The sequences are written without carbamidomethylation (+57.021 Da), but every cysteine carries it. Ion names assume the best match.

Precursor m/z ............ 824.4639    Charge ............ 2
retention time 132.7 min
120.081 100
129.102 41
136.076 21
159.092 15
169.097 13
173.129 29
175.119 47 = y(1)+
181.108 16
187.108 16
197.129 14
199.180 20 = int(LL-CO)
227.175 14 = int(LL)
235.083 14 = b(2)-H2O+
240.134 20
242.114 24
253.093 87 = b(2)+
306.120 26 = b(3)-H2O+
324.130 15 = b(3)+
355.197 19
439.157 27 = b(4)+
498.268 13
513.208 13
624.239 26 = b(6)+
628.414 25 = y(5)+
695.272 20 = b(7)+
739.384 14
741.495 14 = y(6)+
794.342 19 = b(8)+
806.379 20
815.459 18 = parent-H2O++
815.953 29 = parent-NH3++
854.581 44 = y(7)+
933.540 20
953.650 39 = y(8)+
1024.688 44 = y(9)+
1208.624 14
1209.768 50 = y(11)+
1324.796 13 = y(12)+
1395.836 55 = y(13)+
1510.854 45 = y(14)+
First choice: HDADGQAVLLNLLLR
Confidence: 99%
Competing matches: none
Modifications: none
Calculated monoisotopic mass: 1646.9104 Da
Precursor mass error: +1.7 ppm
Protein's organism: Dicentrarchus labrax

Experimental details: The sample is from Dicentrarchus labrax. Liver protein extracted in urea/thiourea/CHAPS, 2-D cleanup, SP3 preparation, Trypsin/LysC digestion; nanoLC on 50 cm C18 EASY-Spray column coupled to Q Exactive, positive DDA top-10 HCD; TOP3 precursor-intensity label-free quantification. Recorded for this sample: material: liver; time: 85 days of feeding. The proteins underwent trypsin digestion. Instrument | Q Exactive.